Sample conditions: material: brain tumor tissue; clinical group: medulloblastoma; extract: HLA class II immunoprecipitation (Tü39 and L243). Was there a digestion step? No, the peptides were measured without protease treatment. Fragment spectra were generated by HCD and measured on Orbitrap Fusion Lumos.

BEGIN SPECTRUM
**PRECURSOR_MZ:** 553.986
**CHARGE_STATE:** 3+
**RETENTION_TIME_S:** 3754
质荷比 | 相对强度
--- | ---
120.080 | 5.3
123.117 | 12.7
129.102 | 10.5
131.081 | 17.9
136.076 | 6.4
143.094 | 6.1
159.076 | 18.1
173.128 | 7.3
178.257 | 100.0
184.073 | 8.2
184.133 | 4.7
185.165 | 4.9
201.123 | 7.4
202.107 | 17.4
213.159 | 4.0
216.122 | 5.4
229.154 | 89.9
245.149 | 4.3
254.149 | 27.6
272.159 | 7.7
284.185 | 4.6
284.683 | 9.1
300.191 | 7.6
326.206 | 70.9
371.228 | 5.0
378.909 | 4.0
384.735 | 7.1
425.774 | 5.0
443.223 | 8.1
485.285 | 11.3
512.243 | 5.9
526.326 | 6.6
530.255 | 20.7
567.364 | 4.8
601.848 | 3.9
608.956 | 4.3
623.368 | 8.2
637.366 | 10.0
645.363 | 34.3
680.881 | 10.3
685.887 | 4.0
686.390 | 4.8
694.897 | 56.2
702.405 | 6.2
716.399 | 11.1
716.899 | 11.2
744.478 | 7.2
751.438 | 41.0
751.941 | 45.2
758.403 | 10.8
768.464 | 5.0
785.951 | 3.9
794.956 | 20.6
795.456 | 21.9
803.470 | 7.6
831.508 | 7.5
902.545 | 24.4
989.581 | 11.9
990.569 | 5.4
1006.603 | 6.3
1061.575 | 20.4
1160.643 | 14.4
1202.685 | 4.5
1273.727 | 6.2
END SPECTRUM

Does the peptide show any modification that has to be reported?
None.

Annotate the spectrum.
y2 229.154
y13++ 694.897
y14++ 13C 751.941
y14++ 751.438
y12++ 645.363
b3-H2O 254.149
b8 902.545
y15++ 13C 795.456
y15++ 794.956
b2 159.076
a2 131.081
b9 989.581
b14++ 13C 716.899
b14++ 716.399
y8 758.403
b13++ 680.881
b12++ 623.368
b3 272.159
y3 300.191
b7 803.470
internal-SL 201.123
internal-SL-CO 173.128
imm. Y 136.076
b4 371.228
internal-LV-CO 185.165
y13-NH3++ 686.390
y13-H2O++ 685.887
internal-LV 213.159
y15-H2O++ 785.951

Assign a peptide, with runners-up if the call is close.
ASLVYRLVSKAGDAPL (prob. 99%)

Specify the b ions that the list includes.
b2, b3, b4, b7, b8, b9, b12, b13 and b14.

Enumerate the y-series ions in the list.
y2, y3, y8, y12, y13, y14 and y15.

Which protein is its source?
Protocadherin-9 (PCDH9, Q9HC56), residues 60 to 75.

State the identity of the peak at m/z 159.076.
At m/z 159.076 the ion is b2, which denotes the first 2 residues (AS), charge 1+.